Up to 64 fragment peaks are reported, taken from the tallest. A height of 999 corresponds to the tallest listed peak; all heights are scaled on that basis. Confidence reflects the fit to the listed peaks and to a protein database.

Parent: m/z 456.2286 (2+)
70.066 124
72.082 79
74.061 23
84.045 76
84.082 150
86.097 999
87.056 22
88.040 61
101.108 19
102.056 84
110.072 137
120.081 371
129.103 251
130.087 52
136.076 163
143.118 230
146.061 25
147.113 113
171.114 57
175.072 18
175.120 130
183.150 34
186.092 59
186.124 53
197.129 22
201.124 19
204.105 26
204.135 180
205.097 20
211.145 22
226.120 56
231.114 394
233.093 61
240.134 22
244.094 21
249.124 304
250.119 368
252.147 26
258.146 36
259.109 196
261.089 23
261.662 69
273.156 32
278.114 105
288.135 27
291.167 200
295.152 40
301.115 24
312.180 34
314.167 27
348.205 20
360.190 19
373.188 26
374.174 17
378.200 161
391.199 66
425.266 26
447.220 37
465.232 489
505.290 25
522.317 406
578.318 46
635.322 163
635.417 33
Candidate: EFGLSSSGK [0.99]
PTMs: none
Chemical formula: C39H62N10O15
Calculated mass: 910.4396 Da
Precursor mass error: +3.3 ppm
Explained intensity: 59%
Bonds covered: 6 of 8
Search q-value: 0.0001
Protein: Uncharacterized protein (KsCSTR_14300, Q1Q1A6)
Location: 22-30
Precursor neutral mass: 910.443 Da
Ion assignments:
y1 147.113
y2 204.135
y3 291.167
y4 378.200
y5 465.232
y6 578.318
b4 447.220
y1-H2O 129.103
y1-NH3 130.087
y2-H2O 186.124
y3-H2O 273.156
y4-H2O 360.190
b2-H2O 259.109
a1 102.056
a2 249.124
internal GL-CO 143.118
internal GL 171.114
internal SS 175.072
internal LS 201.124
internal FG 205.097
internal GLS-H2O 240.134
internal GLS 258.146
E-H2O immonium 84.045
K-NH3 immonium 84.082
L/I immonium 86.097
K immonium 101.108
F immonium 120.081

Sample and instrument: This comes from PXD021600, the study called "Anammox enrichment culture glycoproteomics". Species listed for the study: Candidatus Kuenenia stuttgartensis and Candidatus Brocadia sapporoensis. Recorded for this sample: material: enrichment culture biomass. For digestion, trypsin was used. The fragmentation method was HCD, and the measurements were made on Q Exactive.